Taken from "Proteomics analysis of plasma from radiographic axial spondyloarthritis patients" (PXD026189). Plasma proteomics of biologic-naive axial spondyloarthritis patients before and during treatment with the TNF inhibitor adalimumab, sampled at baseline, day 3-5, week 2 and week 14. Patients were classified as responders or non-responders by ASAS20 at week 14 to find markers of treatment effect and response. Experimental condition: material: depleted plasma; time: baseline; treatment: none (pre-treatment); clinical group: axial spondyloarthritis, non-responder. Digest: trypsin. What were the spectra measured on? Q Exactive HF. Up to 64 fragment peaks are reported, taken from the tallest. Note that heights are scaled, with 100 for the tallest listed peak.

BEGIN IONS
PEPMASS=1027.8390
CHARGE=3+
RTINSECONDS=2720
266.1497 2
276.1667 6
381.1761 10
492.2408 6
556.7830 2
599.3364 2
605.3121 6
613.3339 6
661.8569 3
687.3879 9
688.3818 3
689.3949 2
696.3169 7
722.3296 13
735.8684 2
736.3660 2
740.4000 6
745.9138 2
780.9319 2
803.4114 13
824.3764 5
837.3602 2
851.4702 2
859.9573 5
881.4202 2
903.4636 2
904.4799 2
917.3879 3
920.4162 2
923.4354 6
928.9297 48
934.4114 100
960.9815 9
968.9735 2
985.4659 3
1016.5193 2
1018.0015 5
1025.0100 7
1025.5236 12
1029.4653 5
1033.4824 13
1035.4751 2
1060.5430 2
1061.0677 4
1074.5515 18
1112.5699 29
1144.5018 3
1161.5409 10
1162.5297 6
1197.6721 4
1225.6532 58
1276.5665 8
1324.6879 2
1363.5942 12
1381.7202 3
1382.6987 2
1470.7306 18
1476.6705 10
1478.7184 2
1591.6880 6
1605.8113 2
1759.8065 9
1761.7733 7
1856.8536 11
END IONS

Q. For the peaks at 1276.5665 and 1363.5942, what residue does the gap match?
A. gap=87.0277; residue=serine (S); residue mass=87.0320

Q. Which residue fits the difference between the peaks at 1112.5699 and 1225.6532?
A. A gap of 113.0833 fits leucine or isoleucine (L/I), residue mass 113.0841.

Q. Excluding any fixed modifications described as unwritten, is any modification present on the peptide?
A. The answer is no.

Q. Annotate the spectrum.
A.
934.4114: y8
1225.6532: b11
928.9297: y17^2
1112.5699: b10
1074.5515: b20^2
803.4114: b15^2
1033.4824: y9
722.3296: y6
1363.5942: y12
1856.8536: y17
1476.6705: y13
1161.5409: y10
381.1761: int. PPAD
1759.8065: y16
960.9815: b18^2
1276.5665: y11
1025.0100: b19^2
276.1667: y2
613.3339: b11^2
740.4000: b7
1591.6880: y14
492.2408: y4
1162.5297: y21-18^2
859.9573: b16^2
1144.5018: y10-17
917.3879: y8-17
661.8569: b12^2
985.4659: y18^2
556.7830: b10^2
266.1497: int. PPA
920.4162: y17-17^2
837.3602: y7
851.4702: b8-17
745.9138: b14^2
1605.8113: b15
903.4636: b17^2
1016.5193: b19-17^2

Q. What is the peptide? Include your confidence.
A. LGREGVQKEDIPPADLSDQVPDTESETR (prob. 99%)

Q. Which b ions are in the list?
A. b7, b10, b11, b12, b14, b15, b16, b17, b18, b19 and b20.